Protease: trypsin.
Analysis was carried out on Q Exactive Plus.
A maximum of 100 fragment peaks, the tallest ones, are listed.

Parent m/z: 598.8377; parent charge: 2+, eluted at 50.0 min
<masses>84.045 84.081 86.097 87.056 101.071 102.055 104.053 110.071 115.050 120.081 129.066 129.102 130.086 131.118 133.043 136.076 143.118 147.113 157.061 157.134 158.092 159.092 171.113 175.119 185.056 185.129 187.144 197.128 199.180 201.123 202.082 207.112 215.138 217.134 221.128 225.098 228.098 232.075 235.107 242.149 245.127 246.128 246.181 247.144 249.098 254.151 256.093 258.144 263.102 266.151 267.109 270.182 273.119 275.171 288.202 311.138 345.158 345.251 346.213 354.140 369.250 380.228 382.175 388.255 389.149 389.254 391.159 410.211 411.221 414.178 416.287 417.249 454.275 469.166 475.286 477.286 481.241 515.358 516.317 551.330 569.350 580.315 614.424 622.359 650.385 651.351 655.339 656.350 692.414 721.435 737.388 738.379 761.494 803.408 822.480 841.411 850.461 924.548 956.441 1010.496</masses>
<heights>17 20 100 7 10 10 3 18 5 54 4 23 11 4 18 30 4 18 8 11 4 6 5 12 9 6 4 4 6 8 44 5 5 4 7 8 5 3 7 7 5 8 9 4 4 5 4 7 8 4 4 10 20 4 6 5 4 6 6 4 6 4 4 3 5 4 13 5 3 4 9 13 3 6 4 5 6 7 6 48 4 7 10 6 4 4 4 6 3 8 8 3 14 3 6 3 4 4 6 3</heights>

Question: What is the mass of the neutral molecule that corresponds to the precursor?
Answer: The value is 1195.661 Da, the product of (m/z − 1.00728) and 2.

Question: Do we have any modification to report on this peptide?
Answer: No modifications to list.

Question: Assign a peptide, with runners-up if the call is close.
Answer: SNAYFVVAVVK (0.99)

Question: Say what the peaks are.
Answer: 120.081 [imm(F)], 202.082 [b2], 136.076 [imm(Y)], 129.102 [y1-18], 273.119 [b3], 84.081 [imm(K-17)], 147.113 [y1], 761.494 [y7], 417.249 [int(FVVA)], 130.086 [y1-17], 614.424 [y6], 270.182 [int(VVA)], 246.181 [y2], 416.287 [y4], 185.056 [b2-17], 515.358 [y5], 87.056 [imm(N)], 346.213 [int(FVV)], 369.250 [int(VVAV)], 345.251 [y3], 481.241 [int(AYFV)], 245.127 [a3], 410.211 [int(YFV)], 256.093 [b3-17], 924.548 [y8], 382.175 [int(AYF)], 454.275 [y8-17^2+]
Looks chimeric with: IAC[Carbamidomethyl]LDFSLQK (2+, m/z 597.81): 185.129 [b2], 275.171 [y2], 345.158 [b3], 388.255 [y3], 475.286 [y4], 622.359 [y5], 737.388 [y6], 1010.496 [y8]